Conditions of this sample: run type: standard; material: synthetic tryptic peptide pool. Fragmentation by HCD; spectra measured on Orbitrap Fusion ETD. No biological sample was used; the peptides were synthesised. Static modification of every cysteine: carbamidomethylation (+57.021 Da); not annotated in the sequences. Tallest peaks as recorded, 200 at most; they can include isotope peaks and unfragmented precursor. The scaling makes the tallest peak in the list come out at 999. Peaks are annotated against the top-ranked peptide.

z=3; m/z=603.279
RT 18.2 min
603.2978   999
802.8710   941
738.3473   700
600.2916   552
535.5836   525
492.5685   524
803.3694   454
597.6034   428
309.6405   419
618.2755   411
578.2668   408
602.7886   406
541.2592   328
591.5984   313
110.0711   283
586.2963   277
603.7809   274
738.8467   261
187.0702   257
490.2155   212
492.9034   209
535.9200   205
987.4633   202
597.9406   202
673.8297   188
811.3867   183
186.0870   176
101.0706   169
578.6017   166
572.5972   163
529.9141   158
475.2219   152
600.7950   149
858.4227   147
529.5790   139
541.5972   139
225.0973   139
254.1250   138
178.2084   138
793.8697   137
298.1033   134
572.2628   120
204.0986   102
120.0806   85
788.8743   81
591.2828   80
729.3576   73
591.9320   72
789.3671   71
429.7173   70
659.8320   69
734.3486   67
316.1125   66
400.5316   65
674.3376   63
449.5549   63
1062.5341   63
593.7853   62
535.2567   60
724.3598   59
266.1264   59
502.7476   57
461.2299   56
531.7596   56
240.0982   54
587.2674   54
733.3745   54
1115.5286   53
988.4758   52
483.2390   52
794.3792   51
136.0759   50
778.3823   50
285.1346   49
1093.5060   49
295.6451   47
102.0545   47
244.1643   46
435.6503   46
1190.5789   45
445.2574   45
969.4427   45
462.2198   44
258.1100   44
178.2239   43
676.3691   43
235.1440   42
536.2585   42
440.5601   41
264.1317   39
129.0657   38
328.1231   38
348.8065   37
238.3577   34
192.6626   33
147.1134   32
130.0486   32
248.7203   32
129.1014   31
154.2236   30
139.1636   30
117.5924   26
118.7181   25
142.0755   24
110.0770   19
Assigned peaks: y2 +QG (204.0986) | y9 (1093.5060) | y10 +P (1190.5789) | b2 +HS (225.0973) | b4 +QH (490.2155) | b5 +Q (618.2755) | b5^2 (309.6405) | b8^2 +PPH (475.2219) | b9 +L (1062.5341) | b9^2 (531.7596) | b10^2 +H (600.2916) | b11^2 +F (673.8297) | b12^2 +E (738.3473) | b13^2 +E (802.8710) | y2-H2O (186.0870) | y2-NH3 (187.0702) | y3-NH3 (316.1125) | y10-NH3^2 (587.2674) | b10-H2O^2 (591.2828) | b12-H2O^2 (729.3576) | b13-H2O^2 (793.8697) | a4 (462.2198) | precursor-NH3^3 (597.6034) | int(EQ-H2O) (240.0982) | int(EQ) (258.1100) | int(QH) (266.1264) | int(HF) (285.1346) | int(PPHL) (445.2574) | Imm-Q (101.0706) | Imm-E (102.0545) | Imm-H (110.0711) | Imm-F (120.0806) | precursor-NH3^3 isotope (597.9406) | b10^2 isotope (600.7950) | b11^2 isotope (674.3376) | b12^2 isotope (738.8467) | b13-H2O^2 isotope (794.3792) | b13^2 isotope (803.3694)
Proposed peptide: HSQHQPPHLHFEEQG (confident)
PTMs: none
Intensity explained: 47%
Bond coverage: 10 of 14
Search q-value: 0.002
Peptide ends: one end was not made by the enzyme